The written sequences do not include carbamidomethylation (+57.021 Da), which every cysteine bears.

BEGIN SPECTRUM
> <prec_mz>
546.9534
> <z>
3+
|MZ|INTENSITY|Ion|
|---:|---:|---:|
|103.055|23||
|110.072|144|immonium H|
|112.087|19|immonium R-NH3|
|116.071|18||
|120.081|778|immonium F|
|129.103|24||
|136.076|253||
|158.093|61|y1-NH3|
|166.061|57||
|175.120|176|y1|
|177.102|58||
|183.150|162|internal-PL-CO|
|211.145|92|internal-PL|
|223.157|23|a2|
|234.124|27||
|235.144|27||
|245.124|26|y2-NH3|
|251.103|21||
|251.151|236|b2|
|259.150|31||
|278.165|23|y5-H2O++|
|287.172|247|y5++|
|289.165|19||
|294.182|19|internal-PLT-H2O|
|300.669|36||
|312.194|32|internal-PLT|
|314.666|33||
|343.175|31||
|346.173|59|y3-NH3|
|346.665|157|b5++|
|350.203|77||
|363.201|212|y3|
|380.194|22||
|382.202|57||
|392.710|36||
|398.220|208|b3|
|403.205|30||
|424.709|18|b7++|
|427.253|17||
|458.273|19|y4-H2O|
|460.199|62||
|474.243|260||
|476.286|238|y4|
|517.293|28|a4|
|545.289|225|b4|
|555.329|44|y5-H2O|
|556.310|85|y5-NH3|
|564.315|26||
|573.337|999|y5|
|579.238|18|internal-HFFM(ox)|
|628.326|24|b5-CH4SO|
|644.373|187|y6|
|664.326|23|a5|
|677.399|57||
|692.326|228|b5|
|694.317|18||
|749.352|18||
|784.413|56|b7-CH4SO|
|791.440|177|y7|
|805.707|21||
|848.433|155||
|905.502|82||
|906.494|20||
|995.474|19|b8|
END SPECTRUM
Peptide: LHFFM(ox)VGFAPLTSR, 0.99
Calculated mass: 1637.8388 Da
Mass error: -0.3 ppm
Intensity explained: 76%
Bonds covered: 10 of 13
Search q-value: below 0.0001
Protein match: Tubulin beta chain (tub-2, P05220)
Location: 263-276
Protein's organism: Neurospora crassa
Precursor neutral mass: 1637.838 Da
Order not fixed by the main ion series: L1-H2, V6-G7, T12-S13

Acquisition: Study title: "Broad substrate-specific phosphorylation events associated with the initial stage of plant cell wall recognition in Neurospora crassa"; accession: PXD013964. Sample organism: Neurospora crassa. Sample details: strain: FGSC 2489; genotype: wild type; medium: Vogel's salts, pre-grown on 2% sucrose; treatment: D-xylose; dose: 2 mM; time: 2 minute. Peptides were generated by digestion with trypsin. The instrument in this experiment was Q Exactive.